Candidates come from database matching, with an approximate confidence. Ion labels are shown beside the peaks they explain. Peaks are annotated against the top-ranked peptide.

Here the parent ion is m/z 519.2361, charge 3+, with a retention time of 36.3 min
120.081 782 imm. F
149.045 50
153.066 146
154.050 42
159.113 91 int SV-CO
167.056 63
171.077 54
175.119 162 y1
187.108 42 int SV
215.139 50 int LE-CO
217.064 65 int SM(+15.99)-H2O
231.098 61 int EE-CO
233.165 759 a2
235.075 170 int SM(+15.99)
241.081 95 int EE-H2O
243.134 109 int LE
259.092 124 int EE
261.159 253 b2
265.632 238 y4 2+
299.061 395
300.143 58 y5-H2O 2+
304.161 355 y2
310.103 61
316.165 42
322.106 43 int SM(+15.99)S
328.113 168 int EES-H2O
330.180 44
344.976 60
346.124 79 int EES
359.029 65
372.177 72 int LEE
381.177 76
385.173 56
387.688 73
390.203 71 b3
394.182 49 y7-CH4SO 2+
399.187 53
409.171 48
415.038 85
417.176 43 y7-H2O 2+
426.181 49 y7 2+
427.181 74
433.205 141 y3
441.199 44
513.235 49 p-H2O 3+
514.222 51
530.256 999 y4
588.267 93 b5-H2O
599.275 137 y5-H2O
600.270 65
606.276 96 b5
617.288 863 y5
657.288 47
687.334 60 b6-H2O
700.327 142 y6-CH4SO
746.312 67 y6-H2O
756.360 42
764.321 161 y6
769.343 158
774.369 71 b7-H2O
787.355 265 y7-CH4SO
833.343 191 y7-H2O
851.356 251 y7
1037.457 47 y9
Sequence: FLEESVSM(+15.99)SPEER 99%
Calculated mass: 1554.6872 Da
Species: Homo sapiens
Precursor neutral mass: 1554.686 Da

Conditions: The biological material was derived from Homo sapiens. Cleavage enzyme: trypsin. Dissociation method: HCD.